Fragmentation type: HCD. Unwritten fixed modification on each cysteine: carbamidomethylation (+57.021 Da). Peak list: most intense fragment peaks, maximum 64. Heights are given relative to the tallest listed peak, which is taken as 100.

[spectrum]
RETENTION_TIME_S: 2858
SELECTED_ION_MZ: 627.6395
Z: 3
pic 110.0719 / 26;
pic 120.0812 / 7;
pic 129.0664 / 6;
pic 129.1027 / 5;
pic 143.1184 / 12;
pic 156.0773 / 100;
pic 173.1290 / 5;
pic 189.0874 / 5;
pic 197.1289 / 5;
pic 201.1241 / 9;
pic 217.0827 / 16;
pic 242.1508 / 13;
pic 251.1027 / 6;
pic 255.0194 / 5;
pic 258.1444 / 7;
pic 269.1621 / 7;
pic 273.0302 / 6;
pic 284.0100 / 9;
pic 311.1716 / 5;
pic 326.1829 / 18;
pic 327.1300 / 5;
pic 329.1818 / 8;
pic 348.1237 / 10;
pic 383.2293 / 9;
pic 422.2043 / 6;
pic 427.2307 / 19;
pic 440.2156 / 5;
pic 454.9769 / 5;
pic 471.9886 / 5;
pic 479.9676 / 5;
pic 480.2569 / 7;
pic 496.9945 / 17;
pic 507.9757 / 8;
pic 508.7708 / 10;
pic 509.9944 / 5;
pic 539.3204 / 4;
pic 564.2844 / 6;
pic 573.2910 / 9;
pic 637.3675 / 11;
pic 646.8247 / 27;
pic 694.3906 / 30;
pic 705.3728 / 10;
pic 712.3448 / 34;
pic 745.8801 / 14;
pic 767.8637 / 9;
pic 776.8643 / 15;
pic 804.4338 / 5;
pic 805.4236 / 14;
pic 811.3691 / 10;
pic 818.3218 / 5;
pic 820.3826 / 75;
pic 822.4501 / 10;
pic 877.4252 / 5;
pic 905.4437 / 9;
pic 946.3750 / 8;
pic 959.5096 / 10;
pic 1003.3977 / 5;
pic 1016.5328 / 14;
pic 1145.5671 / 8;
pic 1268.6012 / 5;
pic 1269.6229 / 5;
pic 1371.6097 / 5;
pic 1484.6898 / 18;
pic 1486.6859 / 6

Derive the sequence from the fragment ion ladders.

The precursor's neutral mass is 1879.897 Da, given m/z 627.6395 and charge 3+.

y-ion series, C-terminus onward, starting at 19.018 (water plus a proton):
y1 156.0773: +137.0595 = H
y2 269.1621: +113.0848 = L/I
y3 326.1829: +57.0208 = G
y4 427.2307: +101.0478 = T
y6 637.3675: +210.1368 = a gap that fits L/I + P (order open)
y7 694.3906: +57.0231 = G
y8 822.4501: +128.0595 = Q
y9 959.5096: +137.0595 = H
y10 1016.5328: +57.0232 = G
y11 1145.5671: +129.0343 = E
Delta (MH+ - last y): 735.34 = a gap (residues unknown)

b-ion ladder, read starting at the N-terminus, from a single proton (1.007):
b ion 129.0664: +128.0591 = a gap that fits Q, or A + G (order open)
b ion 242.1508: +113.0844 = L/I
b ion 329.1818: +87.0310 = S

b 329.1818 plus y 1145.5671 differs from the neutral mass plus two protons by 407.16 = a gap (residues unknown)

Putting the steps together: [128.0591]LS[407.16]EGHQG[210.1368]TGLH. This is not a full sequence. Each L may be isoleucine.

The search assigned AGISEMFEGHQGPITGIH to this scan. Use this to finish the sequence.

Gap 128.0591 -> AG (128.059)
Gap 407.16 -> EMF (407.151)
Gap 210.1368 -> PI (210.137)
Whole peptide: calculated 1879.889 Da, measured 1879.897.

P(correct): 99%
Fragment annotation: y1 156.0773 | y2 269.1621 | y3 326.1829 | y4 427.2307 | y6 637.3675 | y7 694.3906 | y8 822.4501 | y9 959.5096 | y9++ 480.2569 | y10 1016.5328 | y10++ 508.7708 | y11 1145.5671 | y11++ 573.2910 | y12++ 646.8247 | y13++ 712.3448 | y14++ 776.8643 | y15++ 820.3826 | y17++ 905.4437 | b2 129.0664 | b3 242.1508 | b4 329.1818 | y8-H2O 804.4338 | y8-NH3 805.4236 | y11-H2O++ 564.2844 | y14-H2O++ 767.8637 | b4-H2O 311.1716 | b5-H2O 440.2156 | int(IS-CO) 173.1290 | int(SE-CO) 189.0874 | int(IS) 201.1241 | int(SE) 217.0827 | int(GIS) 258.1444 | int(SEM) 348.1237 | imm H 110.0719 | imm F 120.0812